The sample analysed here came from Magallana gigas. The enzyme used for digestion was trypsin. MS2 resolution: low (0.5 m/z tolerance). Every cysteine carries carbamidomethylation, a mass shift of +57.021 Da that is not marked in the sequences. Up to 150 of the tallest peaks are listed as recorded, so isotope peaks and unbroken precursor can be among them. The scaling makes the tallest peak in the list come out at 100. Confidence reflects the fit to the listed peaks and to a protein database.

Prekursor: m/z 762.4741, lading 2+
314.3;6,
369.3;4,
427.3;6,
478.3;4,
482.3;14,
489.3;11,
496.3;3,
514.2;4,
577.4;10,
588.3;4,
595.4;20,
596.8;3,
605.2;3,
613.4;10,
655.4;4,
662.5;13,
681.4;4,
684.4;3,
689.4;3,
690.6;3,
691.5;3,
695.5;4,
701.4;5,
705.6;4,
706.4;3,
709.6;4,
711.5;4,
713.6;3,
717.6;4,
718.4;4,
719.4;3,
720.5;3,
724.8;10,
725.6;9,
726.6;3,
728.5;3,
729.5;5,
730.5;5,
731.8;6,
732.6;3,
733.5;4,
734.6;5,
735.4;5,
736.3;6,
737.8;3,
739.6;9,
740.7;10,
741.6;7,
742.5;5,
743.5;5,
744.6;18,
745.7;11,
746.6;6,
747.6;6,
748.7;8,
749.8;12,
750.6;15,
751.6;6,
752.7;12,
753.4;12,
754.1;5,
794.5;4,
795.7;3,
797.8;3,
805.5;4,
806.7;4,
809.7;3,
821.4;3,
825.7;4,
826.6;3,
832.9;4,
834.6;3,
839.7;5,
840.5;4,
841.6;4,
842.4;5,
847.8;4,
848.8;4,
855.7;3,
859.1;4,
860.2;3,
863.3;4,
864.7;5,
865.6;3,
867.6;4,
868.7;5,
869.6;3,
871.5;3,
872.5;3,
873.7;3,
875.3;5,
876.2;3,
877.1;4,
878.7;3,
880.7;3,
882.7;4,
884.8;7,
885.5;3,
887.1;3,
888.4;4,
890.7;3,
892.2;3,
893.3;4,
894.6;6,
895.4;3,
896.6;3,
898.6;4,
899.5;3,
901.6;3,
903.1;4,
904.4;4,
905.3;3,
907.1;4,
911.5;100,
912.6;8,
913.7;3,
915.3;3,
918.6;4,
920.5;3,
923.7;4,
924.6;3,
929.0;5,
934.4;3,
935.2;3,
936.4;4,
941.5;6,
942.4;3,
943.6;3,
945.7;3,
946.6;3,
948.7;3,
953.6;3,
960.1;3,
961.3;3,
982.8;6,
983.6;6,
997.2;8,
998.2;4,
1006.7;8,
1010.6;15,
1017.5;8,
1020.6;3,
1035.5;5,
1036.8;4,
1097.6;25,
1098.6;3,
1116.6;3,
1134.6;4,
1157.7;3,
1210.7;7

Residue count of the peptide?
The peptide is 14 residues long.

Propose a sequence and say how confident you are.
SILLSVPLLVVENK, almost certain

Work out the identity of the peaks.
427.3 b4, 489.3 y4, 496.3 b5-H2O, 588.3 y5, 595.4 b6-H2O, 613.4 b6, 662.5 y12++, 701.4 y6, 753.4 precursor-H2O++, 805.5 b8-H2O, 911.5 y8, 912.6 y8 iso1, 918.6 b9-H2O, 1010.6 y9, 1097.6 y10, 1098.6 y10 iso1, 1210.7 y11

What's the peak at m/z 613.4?
Peak at m/z 613.4, assigned b6: the first 6 residues (SILLSV), charge 1+.